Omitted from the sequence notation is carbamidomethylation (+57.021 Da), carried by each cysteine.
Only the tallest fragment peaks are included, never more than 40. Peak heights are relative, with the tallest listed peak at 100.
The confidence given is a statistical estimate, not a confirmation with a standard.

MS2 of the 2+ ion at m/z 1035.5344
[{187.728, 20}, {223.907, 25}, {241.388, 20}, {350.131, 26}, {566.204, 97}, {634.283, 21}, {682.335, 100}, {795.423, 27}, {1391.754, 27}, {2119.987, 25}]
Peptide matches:
  DTDYAISPVSLLLPYSTSK	60%
Assigned peaks:
ion	m/z
y(6)	682.34
y(7) +L	795.42
y(13)	1391.75
b(5)	566.20

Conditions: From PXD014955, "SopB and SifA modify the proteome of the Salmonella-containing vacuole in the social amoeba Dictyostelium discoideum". The study covers Dictyostelium discoideum and Salmonella enterica subsp. enterica serovar Typhimurium str. 14028S. The protein sample was treated with trypsin for digestion. The peptide ions were fragmented by HCD; the mass spectrometer was Q Exactive.